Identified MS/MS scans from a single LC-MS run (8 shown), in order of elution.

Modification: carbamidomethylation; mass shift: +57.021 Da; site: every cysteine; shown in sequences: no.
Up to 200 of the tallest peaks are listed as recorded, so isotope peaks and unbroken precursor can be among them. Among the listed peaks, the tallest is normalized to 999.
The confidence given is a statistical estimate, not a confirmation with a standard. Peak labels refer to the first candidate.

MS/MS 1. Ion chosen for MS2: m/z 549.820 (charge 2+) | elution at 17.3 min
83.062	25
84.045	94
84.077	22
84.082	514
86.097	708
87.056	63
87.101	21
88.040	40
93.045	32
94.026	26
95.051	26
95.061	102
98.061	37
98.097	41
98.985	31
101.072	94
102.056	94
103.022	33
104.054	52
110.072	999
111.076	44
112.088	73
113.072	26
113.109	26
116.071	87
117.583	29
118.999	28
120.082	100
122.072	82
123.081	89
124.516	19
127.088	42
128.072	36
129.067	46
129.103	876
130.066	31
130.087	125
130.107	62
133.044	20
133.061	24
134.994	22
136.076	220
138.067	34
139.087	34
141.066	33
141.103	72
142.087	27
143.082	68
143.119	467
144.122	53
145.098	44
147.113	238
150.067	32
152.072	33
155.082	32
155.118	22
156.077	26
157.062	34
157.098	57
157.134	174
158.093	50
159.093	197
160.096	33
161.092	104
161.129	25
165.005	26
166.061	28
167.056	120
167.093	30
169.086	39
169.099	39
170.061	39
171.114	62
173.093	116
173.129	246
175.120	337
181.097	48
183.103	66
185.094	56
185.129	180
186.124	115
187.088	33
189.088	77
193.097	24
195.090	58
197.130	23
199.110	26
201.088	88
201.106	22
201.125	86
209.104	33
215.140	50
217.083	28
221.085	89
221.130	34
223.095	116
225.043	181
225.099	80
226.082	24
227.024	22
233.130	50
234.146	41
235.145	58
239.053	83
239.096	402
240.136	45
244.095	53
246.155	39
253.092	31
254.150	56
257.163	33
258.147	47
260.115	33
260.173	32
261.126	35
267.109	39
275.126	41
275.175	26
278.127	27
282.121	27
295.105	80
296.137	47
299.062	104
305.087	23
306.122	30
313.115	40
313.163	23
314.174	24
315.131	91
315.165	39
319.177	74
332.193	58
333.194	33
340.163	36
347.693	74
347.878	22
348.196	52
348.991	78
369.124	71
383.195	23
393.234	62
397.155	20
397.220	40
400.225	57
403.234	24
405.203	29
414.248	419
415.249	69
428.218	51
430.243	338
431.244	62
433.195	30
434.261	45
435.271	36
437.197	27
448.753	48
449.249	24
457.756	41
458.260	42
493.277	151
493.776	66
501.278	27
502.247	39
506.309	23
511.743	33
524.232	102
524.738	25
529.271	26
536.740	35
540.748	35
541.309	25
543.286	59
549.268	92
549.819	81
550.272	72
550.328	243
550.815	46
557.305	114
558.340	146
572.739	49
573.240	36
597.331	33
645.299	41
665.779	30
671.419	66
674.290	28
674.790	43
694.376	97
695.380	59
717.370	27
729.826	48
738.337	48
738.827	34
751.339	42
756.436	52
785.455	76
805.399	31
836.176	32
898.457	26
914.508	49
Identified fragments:
ion	m/z
Imm-L/I	86.10
Imm-K-NH3	84.08
y4	430.24
y1	175.12
b2	185.13
a2	157.13
y9^2	493.28
y5	558.34
Imm-E-H2O	84.05
Imm-E	102.06
AEN internal	315.13
precursor^2	549.82
y7	785.46
Imm-R-NH3	112.09
y6	671.42
y9^2 13C	493.78
Imm-N	87.06
y4 13C	431.24
y7^2	393.23
b4	428.22
y1-NH3	158.09
y8	914.51
y8-H2O^2	448.75
y8^2 13C	458.26
y8^2	457.76
y2	246.16
b5	541.31
b3	314.17
Imm-L/I 13C	87.10
Candidate sequences:
#1 IAENLKPSAR, secure
Theoretical neutral mass: 1097.6193 Da
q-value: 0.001
Protein match: Glucose-1-phosphate thymidylyltransferase (rfbA, Q1PZ74)
Residues: 183-192

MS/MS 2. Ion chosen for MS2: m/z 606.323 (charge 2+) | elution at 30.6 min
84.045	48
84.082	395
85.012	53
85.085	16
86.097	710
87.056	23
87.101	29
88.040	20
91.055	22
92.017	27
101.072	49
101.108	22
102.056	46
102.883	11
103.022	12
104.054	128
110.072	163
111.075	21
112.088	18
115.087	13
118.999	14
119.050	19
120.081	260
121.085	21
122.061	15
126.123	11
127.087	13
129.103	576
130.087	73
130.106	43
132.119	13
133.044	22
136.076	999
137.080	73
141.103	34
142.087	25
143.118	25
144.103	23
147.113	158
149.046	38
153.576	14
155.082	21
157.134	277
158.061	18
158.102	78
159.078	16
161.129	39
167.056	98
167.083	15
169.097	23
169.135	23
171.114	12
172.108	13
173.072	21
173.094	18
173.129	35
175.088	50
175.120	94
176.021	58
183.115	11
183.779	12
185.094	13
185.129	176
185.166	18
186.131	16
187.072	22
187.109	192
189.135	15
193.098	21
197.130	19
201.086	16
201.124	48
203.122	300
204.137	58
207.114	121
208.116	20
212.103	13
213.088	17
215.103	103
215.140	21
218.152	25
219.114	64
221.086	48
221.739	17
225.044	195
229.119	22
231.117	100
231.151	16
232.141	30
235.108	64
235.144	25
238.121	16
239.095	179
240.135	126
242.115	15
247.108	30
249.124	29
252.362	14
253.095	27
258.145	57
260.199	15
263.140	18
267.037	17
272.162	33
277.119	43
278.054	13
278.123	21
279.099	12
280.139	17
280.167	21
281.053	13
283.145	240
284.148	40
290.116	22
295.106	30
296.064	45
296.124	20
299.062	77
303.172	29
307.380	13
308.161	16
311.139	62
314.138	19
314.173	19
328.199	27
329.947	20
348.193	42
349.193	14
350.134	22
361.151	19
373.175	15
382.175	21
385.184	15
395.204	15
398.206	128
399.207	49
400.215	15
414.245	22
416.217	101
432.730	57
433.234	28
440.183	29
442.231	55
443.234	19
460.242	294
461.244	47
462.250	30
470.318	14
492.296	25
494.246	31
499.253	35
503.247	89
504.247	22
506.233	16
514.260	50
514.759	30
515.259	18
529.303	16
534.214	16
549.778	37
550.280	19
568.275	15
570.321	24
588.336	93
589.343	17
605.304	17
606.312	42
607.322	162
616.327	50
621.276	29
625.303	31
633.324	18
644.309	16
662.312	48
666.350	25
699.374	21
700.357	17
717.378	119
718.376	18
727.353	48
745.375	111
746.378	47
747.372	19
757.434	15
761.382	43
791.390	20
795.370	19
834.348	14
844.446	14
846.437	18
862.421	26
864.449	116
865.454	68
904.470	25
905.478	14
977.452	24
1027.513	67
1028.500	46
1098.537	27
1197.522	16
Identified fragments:
ion	m/z
Imm-Y	136.08
Imm-L/I	86.10
y1-H2O	129.10
Imm-K-NH3	84.08
y4	460.24
a2	157.13
Imm-F	120.08
YF-CO internal	283.15
b2	185.13
y1	147.11
AY-CO internal	207.11
y6	717.38
y7	864.45
y5	588.34
Imm-Y 13C	137.08
y1-NH3	130.09
y7 13C	865.45
y8	1027.51
AY internal	235.11
YF internal	311.14
y7^2	432.73
y2-H2O	258.15
y4-H2O	442.23
y8^2	514.26
Imm-E-H2O	84.05
y4 13C	461.24
Imm-E	102.06
y1-H2O 13C	130.11
FE internal	277.12
b3	348.19
YF-CO internal 13C	284.15
y9^2	549.78
y4 13C2	462.25
y8^2 13C	514.76
Imm-L/I 13C	87.10
YFE internal	440.18
FE-CO internal	249.12
y7^2 13C	433.23
y5-H2O	570.32
Imm-K	101.11
y6-H2O	699.37
AYF internal	382.18
Imm-F 13C	121.09
PSE-H2O internal	296.12
AY-CO internal 13C	208.12
y9^2 13C	550.28
PSE internal	314.14
y4-H2O 13C	443.23
y8^2 13C2	515.26
y6 13C	718.38
y7-H2O	846.44
y5 13C	589.34
y6-NH3	700.36
b2 13C	186.13
Imm-K-NH3 13C	85.09
PS-H2O internal	167.08
YFEK internal	568.28
b3 13C	349.19
PS internal	185.09
Candidate sequences:
#1 IAYFEKPSEK, secure
Theoretical neutral mass: 1210.6234 Da
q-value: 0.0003

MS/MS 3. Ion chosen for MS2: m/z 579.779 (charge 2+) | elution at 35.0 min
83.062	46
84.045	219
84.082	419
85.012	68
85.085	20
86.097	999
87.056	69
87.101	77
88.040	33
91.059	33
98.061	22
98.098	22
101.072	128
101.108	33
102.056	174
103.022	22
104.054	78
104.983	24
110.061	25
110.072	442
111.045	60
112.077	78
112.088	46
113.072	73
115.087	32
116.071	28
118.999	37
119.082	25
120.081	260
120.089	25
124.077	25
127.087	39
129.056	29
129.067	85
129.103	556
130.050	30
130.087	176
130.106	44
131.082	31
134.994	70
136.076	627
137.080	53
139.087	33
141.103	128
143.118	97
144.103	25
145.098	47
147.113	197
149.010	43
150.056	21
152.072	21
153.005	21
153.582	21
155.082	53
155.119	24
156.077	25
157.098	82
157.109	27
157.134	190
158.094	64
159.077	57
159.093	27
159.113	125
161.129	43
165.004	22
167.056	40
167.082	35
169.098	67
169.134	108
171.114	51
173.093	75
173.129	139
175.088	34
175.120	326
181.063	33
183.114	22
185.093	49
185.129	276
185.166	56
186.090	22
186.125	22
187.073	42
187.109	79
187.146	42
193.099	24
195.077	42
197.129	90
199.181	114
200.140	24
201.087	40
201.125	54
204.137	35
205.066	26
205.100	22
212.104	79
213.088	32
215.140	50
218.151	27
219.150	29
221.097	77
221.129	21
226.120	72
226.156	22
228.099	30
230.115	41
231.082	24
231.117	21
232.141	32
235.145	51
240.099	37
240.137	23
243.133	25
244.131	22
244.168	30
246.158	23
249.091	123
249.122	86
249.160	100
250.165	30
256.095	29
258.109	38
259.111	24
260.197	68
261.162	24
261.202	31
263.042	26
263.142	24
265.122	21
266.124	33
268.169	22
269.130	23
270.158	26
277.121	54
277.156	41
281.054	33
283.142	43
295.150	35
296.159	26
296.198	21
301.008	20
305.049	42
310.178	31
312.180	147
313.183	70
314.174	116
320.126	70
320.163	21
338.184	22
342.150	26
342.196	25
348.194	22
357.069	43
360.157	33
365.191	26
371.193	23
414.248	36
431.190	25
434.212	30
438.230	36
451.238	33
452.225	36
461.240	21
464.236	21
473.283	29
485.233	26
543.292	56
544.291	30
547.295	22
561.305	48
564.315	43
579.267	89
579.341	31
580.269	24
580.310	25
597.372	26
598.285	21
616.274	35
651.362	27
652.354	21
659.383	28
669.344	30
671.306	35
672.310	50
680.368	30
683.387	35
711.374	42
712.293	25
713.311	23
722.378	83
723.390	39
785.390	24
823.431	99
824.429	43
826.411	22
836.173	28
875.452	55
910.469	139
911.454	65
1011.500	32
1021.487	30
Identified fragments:
ion	m/z
Imm-L/I	86.10
y1	175.12
Imm-F	120.08
Imm-E-H2O	84.05
Imm-E	102.06
y8	910.47
b2	249.09
y7	823.43
y6	722.38
Imm-M	104.05
a2	221.10
Imm-L/I 13C	87.10
y1-NH3	158.09
b2-CH4SO	185.09
Imm-R-NH3	112.09
y7 13C	824.43
y4	564.32
y3	451.24
y9	1011.50
y3-NH3	434.21
y1-H2O	157.11
b2-H2O	231.08
y4-NH3	547.30
Candidate sequences:
#1 M[Oxidation]TSTGTIFER, secure
Theoretical neutral mass: 1157.5387 Da
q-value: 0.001
Protein match: Putative membrane protein (KsCSTR_20430, Q1Q2T0)
Residues: 1-10

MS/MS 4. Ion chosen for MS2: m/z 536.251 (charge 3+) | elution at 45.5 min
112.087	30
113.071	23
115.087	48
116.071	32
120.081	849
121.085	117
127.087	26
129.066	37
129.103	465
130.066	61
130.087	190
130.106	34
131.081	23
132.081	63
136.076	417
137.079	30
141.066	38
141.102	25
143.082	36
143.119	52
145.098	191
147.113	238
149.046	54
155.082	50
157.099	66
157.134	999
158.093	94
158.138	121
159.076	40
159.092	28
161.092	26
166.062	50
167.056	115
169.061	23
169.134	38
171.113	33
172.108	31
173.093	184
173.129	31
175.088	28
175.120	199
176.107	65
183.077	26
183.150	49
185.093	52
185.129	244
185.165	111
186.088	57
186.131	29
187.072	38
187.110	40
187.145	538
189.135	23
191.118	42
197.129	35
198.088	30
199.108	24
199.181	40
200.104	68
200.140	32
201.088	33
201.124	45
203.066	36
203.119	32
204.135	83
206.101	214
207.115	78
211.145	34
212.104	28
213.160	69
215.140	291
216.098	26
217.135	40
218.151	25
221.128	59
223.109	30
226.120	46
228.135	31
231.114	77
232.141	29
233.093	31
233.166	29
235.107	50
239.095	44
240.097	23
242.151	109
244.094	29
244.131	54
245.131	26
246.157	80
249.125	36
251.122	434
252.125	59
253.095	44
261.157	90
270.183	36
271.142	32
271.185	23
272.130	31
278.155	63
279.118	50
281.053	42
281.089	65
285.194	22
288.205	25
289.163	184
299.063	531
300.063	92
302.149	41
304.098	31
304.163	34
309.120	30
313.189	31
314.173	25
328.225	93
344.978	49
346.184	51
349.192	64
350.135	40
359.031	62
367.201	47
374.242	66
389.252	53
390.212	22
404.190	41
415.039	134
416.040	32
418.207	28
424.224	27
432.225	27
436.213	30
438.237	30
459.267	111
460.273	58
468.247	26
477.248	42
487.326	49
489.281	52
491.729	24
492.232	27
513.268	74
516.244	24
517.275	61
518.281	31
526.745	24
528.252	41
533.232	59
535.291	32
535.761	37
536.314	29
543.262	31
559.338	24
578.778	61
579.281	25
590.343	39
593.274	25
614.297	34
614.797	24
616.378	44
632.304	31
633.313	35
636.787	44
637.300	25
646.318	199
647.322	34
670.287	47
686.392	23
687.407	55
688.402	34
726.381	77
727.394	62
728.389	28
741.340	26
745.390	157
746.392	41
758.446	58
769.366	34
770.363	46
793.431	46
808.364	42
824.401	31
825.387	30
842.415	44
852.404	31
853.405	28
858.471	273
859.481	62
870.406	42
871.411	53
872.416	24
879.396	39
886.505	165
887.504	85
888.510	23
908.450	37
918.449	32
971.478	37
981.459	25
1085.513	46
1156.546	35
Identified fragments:
ion	m/z
Imm-F	120.08
y1-H2O	129.10
a2	251.12
y1	147.11
y1-NH3	130.09
Imm-F 13C	121.09
y3	349.19
y2	278.16
y6	727.39
y10^2	578.78
a2 13C	252.13
b2	279.12
y9	1085.51
y7	842.42
y4	477.25
y5	590.34
y8	971.48
y10	1156.55
y1-H2O 13C	130.11
y11^2	614.30
y7-H2O	824.40
y9^2	543.26
y7-NH3	825.39
y10^2 13C	579.28
y11^2 13C	614.80
Candidate sequences:
#1 MFTAANEDHLQAMK, secure
Theoretical neutral mass: 1605.7279 Da
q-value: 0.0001
Protein match: Putative membrane protein (KsCSTR_19070, Q1Q2F9)
Residues: 34-47

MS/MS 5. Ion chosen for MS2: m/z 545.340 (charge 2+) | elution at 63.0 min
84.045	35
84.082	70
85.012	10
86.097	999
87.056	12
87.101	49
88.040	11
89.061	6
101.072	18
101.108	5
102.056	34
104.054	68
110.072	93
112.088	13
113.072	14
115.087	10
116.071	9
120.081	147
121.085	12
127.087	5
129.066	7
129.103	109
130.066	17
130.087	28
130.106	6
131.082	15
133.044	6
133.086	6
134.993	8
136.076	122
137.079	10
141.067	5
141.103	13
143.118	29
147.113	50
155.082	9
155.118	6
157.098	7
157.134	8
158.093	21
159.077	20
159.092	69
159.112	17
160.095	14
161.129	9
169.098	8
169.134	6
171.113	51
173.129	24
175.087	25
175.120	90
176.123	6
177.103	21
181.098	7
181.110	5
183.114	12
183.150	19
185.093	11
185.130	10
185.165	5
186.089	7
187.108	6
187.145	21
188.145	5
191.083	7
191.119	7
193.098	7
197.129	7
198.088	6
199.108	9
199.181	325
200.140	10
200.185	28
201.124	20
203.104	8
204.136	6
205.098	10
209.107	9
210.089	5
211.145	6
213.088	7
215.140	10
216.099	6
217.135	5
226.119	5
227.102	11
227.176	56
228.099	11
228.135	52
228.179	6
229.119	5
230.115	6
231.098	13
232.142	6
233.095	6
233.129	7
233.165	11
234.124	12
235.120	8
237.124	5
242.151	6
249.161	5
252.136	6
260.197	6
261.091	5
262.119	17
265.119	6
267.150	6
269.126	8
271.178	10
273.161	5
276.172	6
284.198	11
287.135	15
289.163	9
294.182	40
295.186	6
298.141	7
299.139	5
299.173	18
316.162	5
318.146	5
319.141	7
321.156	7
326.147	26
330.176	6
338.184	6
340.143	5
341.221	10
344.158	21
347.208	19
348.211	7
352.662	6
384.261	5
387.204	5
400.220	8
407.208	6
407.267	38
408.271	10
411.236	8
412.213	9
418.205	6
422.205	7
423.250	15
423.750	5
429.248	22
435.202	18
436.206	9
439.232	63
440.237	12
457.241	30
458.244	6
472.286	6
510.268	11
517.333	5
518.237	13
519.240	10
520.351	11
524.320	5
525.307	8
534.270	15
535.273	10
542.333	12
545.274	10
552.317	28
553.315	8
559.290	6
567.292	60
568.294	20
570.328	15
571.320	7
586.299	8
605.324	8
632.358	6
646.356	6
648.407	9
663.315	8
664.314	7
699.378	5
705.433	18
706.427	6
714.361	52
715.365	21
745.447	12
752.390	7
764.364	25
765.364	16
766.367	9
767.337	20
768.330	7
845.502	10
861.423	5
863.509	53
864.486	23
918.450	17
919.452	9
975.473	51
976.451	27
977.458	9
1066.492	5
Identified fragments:
ion	m/z
Imm-L/I	86.10
a2	199.18
Imm-F	120.08
y1-H2O	129.10
Imm-K-NH3	84.08
b2	227.18
y9	863.51
y1	147.11
Imm-L/I 13C	87.10
y2	294.18
y3	407.27
b7-H2O	552.32
y1-NH3	130.09
a2 13C	200.19
GT internal	159.08
GA-CO internal	101.07
GGAI internal	299.17
y7	705.43
TGGA internal	287.14
b7	570.33
y9-H2O^2	423.25
GT-CO internal	131.08
a7	542.33
Imm-F 13C	121.09
b3	284.20
y4	520.35
AI internal	185.13
y3 13C	408.27
y6	648.41
AI-CO internal	157.13
b7-H2O 13C	553.32
GA internal	129.07
GGA internal	186.09
GTG-H2O internal	198.09
y1-H2O 13C	130.11
b2 13C	228.18
y2 13C	295.19
y2-H2O	276.17
GAI internal	242.15
GTG internal	216.10
y9-H2O^2 13C	423.75
GT-H2O internal	141.07
Imm-K	101.11
Candidate sequences:
#1 IIGTGGAIIFK, secure
Theoretical neutral mass: 1088.6594 Da
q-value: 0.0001
Protein match: Putative regulatory protein FmdB zinc ribbon domain-containing protein (KsCSTR_02680, Q1PY58)
Residues: 40-50
Likely also present: IGGFFGATYR/2 at m/z 544.78, with b2 171.11, y1 175.12, b3 228.14, y2 338.18, y3 439.23, y4 510.27, y5 567.29, y6 714.36, y7 861.42, y8 918.45, y9 975.47

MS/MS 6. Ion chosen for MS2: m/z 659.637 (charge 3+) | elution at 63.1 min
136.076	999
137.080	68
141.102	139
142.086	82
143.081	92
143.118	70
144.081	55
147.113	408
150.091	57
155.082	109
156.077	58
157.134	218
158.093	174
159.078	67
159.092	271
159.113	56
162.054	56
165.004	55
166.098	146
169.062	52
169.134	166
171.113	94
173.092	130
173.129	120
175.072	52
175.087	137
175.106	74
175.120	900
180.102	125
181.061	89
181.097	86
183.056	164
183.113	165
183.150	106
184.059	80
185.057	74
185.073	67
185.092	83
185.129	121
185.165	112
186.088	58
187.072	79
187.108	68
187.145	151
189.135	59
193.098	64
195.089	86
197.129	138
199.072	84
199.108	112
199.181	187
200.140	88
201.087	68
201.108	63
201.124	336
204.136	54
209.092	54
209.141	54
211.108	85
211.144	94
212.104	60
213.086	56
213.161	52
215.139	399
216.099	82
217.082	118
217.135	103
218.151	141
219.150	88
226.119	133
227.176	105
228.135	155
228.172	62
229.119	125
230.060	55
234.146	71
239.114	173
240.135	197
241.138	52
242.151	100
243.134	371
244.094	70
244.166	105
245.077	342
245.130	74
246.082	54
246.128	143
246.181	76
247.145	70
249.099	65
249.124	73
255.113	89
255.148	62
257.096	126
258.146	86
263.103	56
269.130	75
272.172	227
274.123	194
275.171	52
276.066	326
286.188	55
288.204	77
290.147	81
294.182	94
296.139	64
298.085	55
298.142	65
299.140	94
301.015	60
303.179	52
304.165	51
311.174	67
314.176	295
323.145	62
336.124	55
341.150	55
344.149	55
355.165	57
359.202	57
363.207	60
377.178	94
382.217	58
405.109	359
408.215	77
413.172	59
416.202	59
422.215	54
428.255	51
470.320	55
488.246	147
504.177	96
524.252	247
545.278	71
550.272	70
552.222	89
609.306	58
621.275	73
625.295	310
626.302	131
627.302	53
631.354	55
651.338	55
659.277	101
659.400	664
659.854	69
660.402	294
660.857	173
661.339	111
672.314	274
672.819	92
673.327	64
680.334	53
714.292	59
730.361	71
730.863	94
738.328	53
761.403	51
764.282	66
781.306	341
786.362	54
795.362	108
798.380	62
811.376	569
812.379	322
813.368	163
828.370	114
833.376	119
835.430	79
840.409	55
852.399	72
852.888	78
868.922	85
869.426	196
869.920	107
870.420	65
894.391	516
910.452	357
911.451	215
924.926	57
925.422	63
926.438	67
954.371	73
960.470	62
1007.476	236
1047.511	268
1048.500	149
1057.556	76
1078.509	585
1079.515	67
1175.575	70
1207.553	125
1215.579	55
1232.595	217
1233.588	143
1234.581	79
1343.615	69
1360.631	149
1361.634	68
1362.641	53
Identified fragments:
ion	m/z
y1	175.12
y6	811.38
CDE internal	405.11
y7	910.45
y6 13C	812.38
y5	625.30
y11-NH3^2	672.31
Imm-W	159.09
y8	1047.51
y4	524.25
y10	1232.60
y7 13C	911.45
b2	274.12
y1-NH3	158.09
y11	1360.63
a2	246.13
y10 13C	1233.59
y5 13C	626.30
CDEV internal	504.18
y3	377.18
y12^2 13C	730.86
y11-NH3^2 13C	672.82
y2	290.15
y10 13C2	1234.58
y14^2	852.40
y12^2	730.36
y9	1175.58
y11-NH3	1343.62
y11 13C	1361.63
GQH internal	323.15
y10-NH3	1215.58
DEV internal	344.15
y13-NH3^2	786.36
GQHV internal	422.22
y11 13C2	1362.64
y5 13C2	627.30
Candidate sequences:
#1 ICDEVQGQHVWTFSDR, secure
Theoretical neutral mass: 1975.8847 Da
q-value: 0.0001
Protein match: Formate dehydrogenase (fdhA_2, A0A2C9CJD0)
Residues: 155-170

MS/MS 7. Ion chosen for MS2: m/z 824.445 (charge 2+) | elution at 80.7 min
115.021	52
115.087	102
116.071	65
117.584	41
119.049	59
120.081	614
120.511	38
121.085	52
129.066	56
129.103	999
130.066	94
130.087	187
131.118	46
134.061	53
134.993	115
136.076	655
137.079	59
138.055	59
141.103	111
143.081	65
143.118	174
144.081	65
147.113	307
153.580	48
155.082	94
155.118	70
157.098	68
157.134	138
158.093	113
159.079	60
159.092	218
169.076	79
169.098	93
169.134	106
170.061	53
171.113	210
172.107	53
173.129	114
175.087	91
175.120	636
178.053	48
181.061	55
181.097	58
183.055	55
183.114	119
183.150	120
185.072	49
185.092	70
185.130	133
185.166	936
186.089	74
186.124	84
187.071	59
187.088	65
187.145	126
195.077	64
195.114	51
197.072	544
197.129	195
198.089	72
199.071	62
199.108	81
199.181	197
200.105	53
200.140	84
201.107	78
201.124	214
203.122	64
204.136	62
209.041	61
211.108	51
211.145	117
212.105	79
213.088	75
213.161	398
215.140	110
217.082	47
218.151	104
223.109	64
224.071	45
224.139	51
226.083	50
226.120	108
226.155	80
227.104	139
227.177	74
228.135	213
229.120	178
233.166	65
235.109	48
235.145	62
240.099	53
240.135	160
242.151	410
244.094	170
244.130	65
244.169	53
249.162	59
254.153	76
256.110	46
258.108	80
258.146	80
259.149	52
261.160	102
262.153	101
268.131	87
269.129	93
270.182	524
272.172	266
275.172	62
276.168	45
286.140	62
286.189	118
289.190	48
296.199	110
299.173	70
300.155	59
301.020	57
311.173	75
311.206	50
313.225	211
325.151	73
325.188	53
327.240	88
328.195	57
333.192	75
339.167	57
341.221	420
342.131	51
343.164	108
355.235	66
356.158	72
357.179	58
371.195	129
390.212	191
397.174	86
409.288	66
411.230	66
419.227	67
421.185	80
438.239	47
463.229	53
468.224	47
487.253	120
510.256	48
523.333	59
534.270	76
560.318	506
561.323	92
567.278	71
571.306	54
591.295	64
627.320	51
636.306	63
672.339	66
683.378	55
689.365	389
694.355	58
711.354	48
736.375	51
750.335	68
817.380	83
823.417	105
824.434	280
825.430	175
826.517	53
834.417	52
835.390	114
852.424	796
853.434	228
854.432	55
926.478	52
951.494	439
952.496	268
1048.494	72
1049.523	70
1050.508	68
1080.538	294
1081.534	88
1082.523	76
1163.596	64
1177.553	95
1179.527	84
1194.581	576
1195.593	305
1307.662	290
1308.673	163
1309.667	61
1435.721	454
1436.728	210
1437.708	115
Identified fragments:
ion	m/z
a2	185.17
y7	852.42
Imm-Y	136.08
y1	175.12
y10	1194.58
b3	270.18
y5	560.32
y13	1435.72
y8	951.49
b4	341.22
IQ internal	242.15
b2	213.16
y6	689.37
y10 13C	1195.59
y9	1080.54
y11	1307.66
y8 13C	952.50
y7 13C	853.43
EV-CO internal	201.12
LN internal	228.14
a4	313.23
y13 13C	1436.73
IG internal	171.11
y3	390.21
EV internal	229.12
IG-CO internal	143.12
NE internal	244.09
y11 13C	1308.67
AL-CO internal	157.13
AL internal	185.13
y1-NH3	158.09
NEV internal	343.16
y2	262.15
y10-NH3	1177.55
y5 13C	561.32
y9 13C	1081.53
LN-CO internal	200.14
NEV-H2O internal	325.15
ALN internal	299.17
IGAL internal	355.24
y6-NH3	672.34
y11 13C2	1309.67
EG-CO internal	159.08
EG internal	187.07
EGI internal	300.16
Imm-Y 13C	137.08
LNE internal	357.18
LNE-H2O internal	339.17
GA internal	129.07
y7 13C2	854.43
y7-H2O	834.42
EV-H2O internal	211.11
NE-H2O internal	226.08
Candidate sequences:
#1 VIGALNEVYEGIQSR, secure
Theoretical neutral mass: 1646.8628 Da
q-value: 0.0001
Protein match: Methionine synthase (KsCSTR_46610, Q1PW72)
Residues: 204-218

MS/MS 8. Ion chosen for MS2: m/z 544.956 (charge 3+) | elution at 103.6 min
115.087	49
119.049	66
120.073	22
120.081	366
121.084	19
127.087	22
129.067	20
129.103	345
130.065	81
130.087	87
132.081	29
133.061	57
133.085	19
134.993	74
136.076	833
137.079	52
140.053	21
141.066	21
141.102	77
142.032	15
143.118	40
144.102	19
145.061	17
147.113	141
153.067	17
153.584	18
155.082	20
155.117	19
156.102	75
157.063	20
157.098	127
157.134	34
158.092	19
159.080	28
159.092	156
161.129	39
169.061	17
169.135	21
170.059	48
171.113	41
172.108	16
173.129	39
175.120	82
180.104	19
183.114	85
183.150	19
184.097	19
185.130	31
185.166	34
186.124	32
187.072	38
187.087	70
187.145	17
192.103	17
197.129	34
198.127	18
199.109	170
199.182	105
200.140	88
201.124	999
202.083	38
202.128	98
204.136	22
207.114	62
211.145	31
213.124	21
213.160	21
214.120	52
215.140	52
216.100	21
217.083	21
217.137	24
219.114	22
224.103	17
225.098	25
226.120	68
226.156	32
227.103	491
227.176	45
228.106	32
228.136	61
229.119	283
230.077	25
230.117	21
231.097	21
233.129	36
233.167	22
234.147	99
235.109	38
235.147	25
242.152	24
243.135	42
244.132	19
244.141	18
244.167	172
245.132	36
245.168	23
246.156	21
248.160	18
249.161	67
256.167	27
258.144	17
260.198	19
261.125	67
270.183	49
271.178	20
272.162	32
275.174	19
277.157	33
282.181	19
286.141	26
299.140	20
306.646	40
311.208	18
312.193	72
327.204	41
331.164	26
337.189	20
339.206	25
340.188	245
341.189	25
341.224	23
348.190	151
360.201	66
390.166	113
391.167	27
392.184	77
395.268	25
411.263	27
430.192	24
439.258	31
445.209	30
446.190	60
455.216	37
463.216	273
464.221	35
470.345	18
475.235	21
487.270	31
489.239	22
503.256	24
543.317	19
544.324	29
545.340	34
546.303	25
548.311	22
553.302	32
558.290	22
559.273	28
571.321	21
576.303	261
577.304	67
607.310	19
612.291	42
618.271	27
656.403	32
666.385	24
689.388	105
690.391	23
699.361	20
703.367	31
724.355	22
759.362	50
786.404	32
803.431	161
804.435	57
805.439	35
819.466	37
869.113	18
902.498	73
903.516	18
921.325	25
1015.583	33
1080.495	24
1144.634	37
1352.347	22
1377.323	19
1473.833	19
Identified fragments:
ion	m/z
a2	201.12
Imm-Y	136.08
PE internal	227.10
y1-H2O	129.10
b2	229.12
y4	463.22
y5	576.30
PEI internal	340.19
PE-CO internal	199.11
y7	803.43
y3	348.19
y1	147.11
YPE internal	390.17
LL-CO internal	199.18
y6	689.39
y2	234.15
a2 13C	202.13
NL-CO internal	200.14
y1-NH3	130.09
b3	392.18
y8	902.50
y5 13C	577.30
IY-CO internal	249.16
YP internal	261.13
NL internal	228.14
y4-NH3	446.19
y7 13C	804.44
VN internal	214.12
Imm-Y 13C	137.08
EI-CO internal	215.14
LL internal	227.18
EI internal	243.14
IVN internal	327.20
NS internal	202.08
y10	1144.63
YP-CO internal	233.13
y4 13C	464.22
y7 13C2	805.44
IV-CO internal	185.17
y9	1015.58
IY internal	277.16
y7-NH3	786.40
PE internal 13C	228.11
PEIVN internal	553.30
VN-CO internal	186.12
PEIV internal	439.26
y4-H2O	445.21
y5-NH3	559.27
YPE internal 13C	391.17
y3-NH3	331.16
DN internal	230.08
PEI internal 13C	341.19
PEIVNL internal	666.39
IYPE internal	503.26
y6 13C	690.39
b4	489.24
y5-H2O	558.29
IV internal	213.16
Candidate sequences:
#1 DIYPEIVNLLDNSK, secure
Theoretical neutral mass: 1631.8407 Da
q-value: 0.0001
Protein match: Conserved hypopethical protein (KsCSTR_15790, Q1Q1P4)
Residues: 12-25

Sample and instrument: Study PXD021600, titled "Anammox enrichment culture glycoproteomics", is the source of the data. Species listed for the study: Candidatus Kuenenia stuttgartensis and Candidatus Brocadia sapporoensis. Bead-beating lysis, TCA precipitation, reduction/alkylation, trypsin digestion, HLB desalting, optional ZIC glycopeptide enrichment or in-gel digestion; nanoLC C18 on Q Exactive Plus, DDA top10 (MS2 17K or 140K resolution). Sample conditions: material: enrichment culture biomass. Protein cleavage by trypsin. Frag. method: HCD.